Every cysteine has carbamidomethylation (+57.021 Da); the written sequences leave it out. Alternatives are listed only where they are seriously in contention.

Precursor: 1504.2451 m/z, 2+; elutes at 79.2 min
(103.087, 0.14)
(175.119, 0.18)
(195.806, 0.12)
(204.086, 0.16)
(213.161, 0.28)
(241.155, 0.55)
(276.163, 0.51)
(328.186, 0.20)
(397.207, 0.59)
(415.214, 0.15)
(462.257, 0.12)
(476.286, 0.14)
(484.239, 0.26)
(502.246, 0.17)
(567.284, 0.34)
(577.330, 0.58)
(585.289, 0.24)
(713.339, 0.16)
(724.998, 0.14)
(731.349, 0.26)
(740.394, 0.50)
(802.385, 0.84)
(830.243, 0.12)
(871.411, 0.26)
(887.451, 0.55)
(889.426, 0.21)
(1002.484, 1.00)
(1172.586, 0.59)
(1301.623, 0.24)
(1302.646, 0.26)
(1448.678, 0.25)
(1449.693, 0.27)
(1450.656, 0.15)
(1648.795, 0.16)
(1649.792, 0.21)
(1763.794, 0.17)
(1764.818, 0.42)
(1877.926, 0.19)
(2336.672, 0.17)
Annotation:
ion	m/z
y8	1002.484
b8	802.385
b4-H2O	397.207
y10	1172.586
y5	577.330
y7	887.451
b2	241.155
y2	276.163
y6	740.394
a2	213.161
y12 iso1	1449.693
b7	731.349
b9-H2O	871.411
b5-H2O	484.239
y12	1448.678
b6-H2O	585.289
y11	1301.623
y14 iso1	1649.792
b9	889.426
b3	328.186
y1	175.119
b5	502.246
b7-H2O	713.339
y14	1648.795
b4	415.214
y4	476.286
Peptide call: (+26.02)-TLSSSTQASLEIDSLFEGIDFYTSITR
Confidence: very likely, 90%
Mods: an acetaldehyde adduct on the N-terminus; Explained intensity: 79%; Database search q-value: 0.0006; Protein's organism: Homo sapiens; Order not shown by the fragments: T1-L2, T6-Q7, L10-D13, S14-L15, G18-I19, S24-I25

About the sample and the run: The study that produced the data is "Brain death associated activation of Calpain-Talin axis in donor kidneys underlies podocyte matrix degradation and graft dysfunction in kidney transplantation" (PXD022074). Taxon: Homo sapiens. The study asks whether proteolytic degradation of podocyte cytoskeletal proteins in kidneys donated after brain death relates to post-transplant graft dysfunction. Pooled donor kidney biopsies from suboptimal and good outcome groups were separated by SDS-PAGE, and gel lanes were cut into slices for protein topography and migration analysis (PROTOMAP). Each pool was run in two aliquot lanes. Biopsies homogenised in RIPA with inhibitors; pools of five per outcome separated by SDS-PAGE, lanes cut into horizontal slices, in-gel reduction, alkylation and trypsin digestion; nano-UHPLC-MS/MS on Q Exactive HF, label-free. Conditions of this sample: run type: fraction series; material: kidney cortex biopsy, pooled; fraction: gel slice 11. Protein cleavage by trypsin. Measured on Q Exactive HF.